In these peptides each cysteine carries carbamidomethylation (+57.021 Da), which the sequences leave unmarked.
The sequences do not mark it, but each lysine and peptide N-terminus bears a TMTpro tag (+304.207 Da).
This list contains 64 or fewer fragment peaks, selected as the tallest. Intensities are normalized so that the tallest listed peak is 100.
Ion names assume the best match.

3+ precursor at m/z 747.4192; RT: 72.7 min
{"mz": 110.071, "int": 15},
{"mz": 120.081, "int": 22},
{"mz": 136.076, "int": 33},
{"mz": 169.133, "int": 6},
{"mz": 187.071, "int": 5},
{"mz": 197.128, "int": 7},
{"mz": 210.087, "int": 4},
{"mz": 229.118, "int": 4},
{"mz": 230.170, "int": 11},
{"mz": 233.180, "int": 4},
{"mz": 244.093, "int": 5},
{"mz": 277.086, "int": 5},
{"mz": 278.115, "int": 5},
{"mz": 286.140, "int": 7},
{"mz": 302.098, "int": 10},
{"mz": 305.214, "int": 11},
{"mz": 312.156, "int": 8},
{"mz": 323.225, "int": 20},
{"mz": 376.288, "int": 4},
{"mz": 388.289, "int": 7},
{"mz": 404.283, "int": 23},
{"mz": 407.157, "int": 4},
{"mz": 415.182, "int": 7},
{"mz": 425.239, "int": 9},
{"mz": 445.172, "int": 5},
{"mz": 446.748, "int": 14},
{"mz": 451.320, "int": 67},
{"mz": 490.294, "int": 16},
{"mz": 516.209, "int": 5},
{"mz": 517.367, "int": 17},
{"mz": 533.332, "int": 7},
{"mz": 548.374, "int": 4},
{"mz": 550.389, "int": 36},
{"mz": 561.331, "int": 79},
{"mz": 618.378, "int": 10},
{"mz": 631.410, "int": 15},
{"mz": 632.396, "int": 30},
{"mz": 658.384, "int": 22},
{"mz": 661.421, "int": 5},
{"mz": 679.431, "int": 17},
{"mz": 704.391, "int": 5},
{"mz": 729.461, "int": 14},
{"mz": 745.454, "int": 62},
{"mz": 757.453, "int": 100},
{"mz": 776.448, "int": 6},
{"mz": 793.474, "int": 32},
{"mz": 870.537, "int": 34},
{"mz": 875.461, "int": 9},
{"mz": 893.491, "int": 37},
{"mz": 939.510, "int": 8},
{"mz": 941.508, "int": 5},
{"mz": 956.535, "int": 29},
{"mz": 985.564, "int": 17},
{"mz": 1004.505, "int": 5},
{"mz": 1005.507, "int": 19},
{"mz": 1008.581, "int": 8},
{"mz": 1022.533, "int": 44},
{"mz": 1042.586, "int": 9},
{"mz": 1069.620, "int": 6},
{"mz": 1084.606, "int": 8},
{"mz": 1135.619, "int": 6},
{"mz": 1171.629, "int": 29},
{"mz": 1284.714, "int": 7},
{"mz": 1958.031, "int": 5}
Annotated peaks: y1 at 451.320; y2 at 550.389; y3 at 679.431; y4 at 793.474; y5 at 956.535; y6 at 1069.620; b2 at 490.294; b3 at 561.331; b4 at 658.384; b5 at 757.453; b6 at 870.537; b7 at 985.564; b8 at 1042.586; b9 at 1171.629; b10 at 1284.714; y3-H2O at 661.421; y4-NH3 at 776.448; y5-NH3 at 939.510; a3 at 533.332; a5 at 729.461; internal PV-CO at 169.133; internal GE at 187.071; internal PV at 197.128; internal ID at 229.118; internal NE at 244.093; internal YN at 278.115; internal IDG at 286.140; internal DGE at 302.098; internal YNE at 407.157; internal IDGE at 415.182; internal PVID at 425.239; imm(Y) at 136.076; tag ion at 305.214
Top hit: GQAPVIDGELYNEVK (99%)
Elemental formula: C88[13C]14H164N20[15N]4O31; Mass error: +0.5 ppm; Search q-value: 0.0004; Source protein: Nuclear migration protein nudC (Nudc, Q63525); Location: 214-228; Observed mass: 2239.236 Da

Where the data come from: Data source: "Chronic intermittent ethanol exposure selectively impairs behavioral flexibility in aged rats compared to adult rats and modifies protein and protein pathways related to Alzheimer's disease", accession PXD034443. The sample was prepared from Rattus norvegicus. Recorded for this sample: material: hippocampus; time: young adult (8 weeks old at start); tmt mix: ethanol gavage and water gavage rats; fraction: 20. Protein digestion was performed with trypsin. Instrument for these spectra: Q Exactive HF.